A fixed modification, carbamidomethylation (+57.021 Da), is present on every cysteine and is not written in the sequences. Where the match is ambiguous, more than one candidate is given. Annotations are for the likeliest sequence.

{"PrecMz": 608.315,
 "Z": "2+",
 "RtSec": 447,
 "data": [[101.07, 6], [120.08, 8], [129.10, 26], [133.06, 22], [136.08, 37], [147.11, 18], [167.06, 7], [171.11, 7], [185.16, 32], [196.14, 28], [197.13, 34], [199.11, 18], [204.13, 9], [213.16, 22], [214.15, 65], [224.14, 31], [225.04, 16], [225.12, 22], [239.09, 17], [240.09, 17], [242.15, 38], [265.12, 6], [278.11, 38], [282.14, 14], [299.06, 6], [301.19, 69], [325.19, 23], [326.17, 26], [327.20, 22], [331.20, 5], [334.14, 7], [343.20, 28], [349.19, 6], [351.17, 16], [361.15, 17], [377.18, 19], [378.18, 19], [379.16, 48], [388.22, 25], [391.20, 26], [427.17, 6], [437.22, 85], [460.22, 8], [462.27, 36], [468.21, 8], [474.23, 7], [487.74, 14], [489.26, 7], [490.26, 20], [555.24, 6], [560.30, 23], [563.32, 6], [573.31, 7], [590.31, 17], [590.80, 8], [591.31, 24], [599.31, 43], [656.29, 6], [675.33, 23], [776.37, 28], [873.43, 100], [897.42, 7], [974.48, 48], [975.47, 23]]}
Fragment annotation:
147.11 → y1
204.13 → y2
301.19 → y3
388.22 → y4
489.26 → y5
560.30 → y6
675.33 → y7
776.37 → y8
873.43 → y9
437.22 → y9++
974.48 → y10
487.74 → y10++
242.15 → b2
343.20 → b3
129.10 → y1-H2O
224.14 → b2-H2O
225.12 → b2-NH3
325.19 → b3-H2O
326.17 → b3-NH3
897.42 → b9-H2O
101.07 → a1
214.15 → a2
599.31 → precursor-H2O++
171.11 → internal TP-CO
199.11 → internal TP
Top hit: QLTPTDATSPGK (confidence 0.99)
Formula: C51H86N14O20
Share of listed intensity explained: 54%
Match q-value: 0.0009
Taxon: Dictyostelium discoideum
Precursor neutral mass: 1214.615 Da
Termini: one end was not made by the enzyme
Residues the ladder does not order: Q1-L2

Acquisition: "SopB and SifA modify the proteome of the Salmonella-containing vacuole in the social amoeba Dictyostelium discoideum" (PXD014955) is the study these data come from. Species listed for the study: Dictyostelium discoideum and Salmonella enterica subsp. enterica serovar Typhimurium str. 14028S. Sample details: fraction: gel slice 7. The digestion used trypsin. Spectra from Q Exactive, fragmentation method HCD.